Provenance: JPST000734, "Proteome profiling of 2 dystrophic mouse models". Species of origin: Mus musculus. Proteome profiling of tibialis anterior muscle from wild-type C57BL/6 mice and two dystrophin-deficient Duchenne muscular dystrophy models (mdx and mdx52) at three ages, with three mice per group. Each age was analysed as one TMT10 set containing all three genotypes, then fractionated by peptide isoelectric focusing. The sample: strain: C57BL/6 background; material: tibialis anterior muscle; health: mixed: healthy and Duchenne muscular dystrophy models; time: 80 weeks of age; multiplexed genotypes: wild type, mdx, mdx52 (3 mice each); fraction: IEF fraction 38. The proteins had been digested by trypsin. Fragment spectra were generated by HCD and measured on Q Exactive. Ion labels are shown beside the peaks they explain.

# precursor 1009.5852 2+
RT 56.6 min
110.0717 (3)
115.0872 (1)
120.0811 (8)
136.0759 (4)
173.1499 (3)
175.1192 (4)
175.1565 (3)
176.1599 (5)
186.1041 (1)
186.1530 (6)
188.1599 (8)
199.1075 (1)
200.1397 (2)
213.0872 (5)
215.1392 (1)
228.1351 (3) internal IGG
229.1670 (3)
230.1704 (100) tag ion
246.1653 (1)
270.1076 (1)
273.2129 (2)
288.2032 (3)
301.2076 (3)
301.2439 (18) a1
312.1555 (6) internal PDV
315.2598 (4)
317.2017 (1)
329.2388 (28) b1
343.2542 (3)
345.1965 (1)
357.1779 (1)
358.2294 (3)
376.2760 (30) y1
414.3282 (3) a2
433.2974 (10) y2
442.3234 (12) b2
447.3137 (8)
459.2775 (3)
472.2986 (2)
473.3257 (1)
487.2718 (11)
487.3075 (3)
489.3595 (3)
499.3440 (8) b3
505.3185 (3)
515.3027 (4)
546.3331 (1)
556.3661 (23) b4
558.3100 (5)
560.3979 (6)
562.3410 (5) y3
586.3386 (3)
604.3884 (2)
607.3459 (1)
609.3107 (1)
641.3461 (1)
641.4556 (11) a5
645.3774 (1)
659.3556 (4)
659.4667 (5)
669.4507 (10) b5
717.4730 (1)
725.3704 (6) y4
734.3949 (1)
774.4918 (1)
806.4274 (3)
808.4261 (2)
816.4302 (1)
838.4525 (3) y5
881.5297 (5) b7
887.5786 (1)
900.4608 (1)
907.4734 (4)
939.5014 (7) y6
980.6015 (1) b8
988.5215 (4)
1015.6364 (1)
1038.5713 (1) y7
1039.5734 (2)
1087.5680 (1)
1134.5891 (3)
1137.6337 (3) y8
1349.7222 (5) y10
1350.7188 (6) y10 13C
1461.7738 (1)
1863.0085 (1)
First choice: (+229.16)-VIGGLPDVVTIM(+31.99)EGK(+229.16)
How sure: 0.90
Other possibilities: none in contention
Modified residues: a TMT 6/10/11-plex tag on the N-terminus, dioxidation on M12 and a TMT 6/10/11-plex tag on K15 | Cleavages seen: 13 of 14 | Species: Mus musculus | Observed mass: 2017.156 Da